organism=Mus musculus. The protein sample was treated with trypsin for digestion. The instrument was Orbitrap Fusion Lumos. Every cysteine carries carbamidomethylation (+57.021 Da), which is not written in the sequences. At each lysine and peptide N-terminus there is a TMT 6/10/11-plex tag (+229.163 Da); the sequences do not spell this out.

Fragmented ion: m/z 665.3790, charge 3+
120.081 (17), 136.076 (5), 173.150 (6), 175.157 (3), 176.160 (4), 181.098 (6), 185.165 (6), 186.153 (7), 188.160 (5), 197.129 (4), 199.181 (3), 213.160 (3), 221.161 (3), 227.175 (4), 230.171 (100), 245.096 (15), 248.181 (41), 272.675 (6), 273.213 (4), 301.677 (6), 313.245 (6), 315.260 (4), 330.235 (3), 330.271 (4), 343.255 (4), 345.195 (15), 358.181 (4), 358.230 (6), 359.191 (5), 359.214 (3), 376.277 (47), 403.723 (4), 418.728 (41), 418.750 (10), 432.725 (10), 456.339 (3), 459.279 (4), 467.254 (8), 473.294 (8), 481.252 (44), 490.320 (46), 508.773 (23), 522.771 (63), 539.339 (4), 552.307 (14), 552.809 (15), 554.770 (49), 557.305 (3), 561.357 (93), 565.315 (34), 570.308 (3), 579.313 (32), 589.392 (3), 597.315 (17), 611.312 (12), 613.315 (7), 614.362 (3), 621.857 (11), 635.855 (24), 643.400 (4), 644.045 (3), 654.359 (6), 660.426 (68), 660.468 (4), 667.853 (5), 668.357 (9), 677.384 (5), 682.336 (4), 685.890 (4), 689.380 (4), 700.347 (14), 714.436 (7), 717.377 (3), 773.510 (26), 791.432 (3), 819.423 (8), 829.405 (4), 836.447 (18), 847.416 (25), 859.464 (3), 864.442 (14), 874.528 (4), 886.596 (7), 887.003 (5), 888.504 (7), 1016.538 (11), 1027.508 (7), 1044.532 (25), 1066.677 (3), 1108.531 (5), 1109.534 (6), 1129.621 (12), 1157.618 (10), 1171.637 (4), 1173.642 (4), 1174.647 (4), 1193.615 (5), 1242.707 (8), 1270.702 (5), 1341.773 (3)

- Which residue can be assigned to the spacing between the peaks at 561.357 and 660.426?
  The spacing comes out at 99.069. That corresponds to valine (V), residue mass 99.068.

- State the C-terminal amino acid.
  Lysine [K].

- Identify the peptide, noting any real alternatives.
  DRESFPM[+15.9949]ILVANK - 99%

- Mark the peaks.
  230.171 is intact tag, 561.357 is y3, 660.426 is y4, 554.770 is b7 2+, 376.277 is y1, 490.320 is y2, 481.252 is b6 2+, 773.510 is y5, 1044.532 is b7-CH4SO, 847.416 is b5-NH3, 836.447 is a5, 120.081 is immonium F, 345.195 is b1, 700.347 is b4-NH3, 864.442 is b5, 611.312 is b8 2+, 1157.618 is b8-CH4SO, 432.725 is b5 2+, 473.294 is y2-NH3, 886.596 is y6, 613.315 is b3-NH3, 1109.534 is b7 M+1, 1270.702 is b9-CH4SO, 667.853 is b9 2+, 359.191 is b4 2+, 1108.531 is b7, 358.181 is PM[+15.9949]I internal, 689.380 is a4, 643.400 is y4-NH3, 717.377 is b4, 644.045 is precursor-CH4SO 3+